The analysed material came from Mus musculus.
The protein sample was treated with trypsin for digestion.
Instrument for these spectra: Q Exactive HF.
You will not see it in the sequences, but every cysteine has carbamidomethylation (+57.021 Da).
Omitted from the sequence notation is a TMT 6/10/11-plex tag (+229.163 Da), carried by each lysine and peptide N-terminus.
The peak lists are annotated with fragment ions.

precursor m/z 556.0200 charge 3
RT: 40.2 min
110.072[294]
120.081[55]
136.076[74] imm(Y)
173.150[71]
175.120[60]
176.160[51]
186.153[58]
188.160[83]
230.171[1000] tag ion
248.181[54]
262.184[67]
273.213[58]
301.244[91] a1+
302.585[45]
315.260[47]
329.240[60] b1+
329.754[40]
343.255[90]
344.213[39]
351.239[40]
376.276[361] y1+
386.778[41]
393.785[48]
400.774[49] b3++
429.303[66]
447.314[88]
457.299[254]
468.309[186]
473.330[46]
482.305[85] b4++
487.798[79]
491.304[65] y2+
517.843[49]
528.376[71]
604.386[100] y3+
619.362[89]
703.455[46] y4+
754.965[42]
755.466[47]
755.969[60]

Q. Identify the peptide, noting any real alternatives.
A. VKNYVIDK (0.90)

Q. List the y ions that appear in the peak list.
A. y1, y2, y3 and y4.